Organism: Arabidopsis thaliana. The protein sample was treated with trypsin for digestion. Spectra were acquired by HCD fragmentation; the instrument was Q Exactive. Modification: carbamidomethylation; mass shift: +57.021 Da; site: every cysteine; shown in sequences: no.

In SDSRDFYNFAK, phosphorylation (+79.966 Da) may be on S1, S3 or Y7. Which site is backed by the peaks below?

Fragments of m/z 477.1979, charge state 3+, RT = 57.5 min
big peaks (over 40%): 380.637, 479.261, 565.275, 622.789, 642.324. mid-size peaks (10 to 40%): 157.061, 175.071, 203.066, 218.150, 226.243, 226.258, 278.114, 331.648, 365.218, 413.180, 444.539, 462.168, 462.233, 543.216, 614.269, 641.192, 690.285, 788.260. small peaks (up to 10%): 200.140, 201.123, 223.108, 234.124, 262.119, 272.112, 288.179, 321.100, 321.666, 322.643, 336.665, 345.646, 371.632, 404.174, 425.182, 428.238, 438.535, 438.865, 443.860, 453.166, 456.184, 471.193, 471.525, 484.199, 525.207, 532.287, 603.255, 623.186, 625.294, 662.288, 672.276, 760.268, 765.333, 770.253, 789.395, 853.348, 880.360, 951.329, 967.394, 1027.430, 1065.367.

For b2 at 203.066 and y9 2+ at 614.269, S3 gives a match and placement on S1 gives none. Localization to S3 is in line with b5 at 641.192, y5 at 642.324 and b6 at 788.260; localization to Y7 is not. The answer is S3, corresponding to SDS[Phospho]RDFYNFAK.

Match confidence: confident
Peaks accounted for:
a2 175.071
y2-H2O 200.140
y2-NH3 201.123
b2 203.066
y2 218.150
int. NF-CO 234.124
int. NF 262.119
b5-H3PO4 2+ 272.112
int. YN 278.114
b5 2+ 321.100
y5 2+ 321.666
b6-H3PO4 2+ 345.646
y3 365.218
int. FYN 425.182
p-H3PO4 3+ 444.539
y4-NH3 462.233
p-H2O 3+ 471.193
p-NH3 3+ 471.525
y4 479.261
b8-H3PO4 2+ 484.199
b5-H3PO4 543.216
y9-H3PO4 2+ 565.275
y9 2+ 614.269
y10-H3PO4 2+ 622.789
b5-H2O 623.186
y5-NH3 625.294
b5 641.192
y5 642.324
b6-H3PO4 690.285
a6 760.268
b6-H2O 770.253
b6 788.260
y6 789.395
b7-H3PO4 853.348
b7 951.329
b8-H3PO4 967.394
b8 1065.367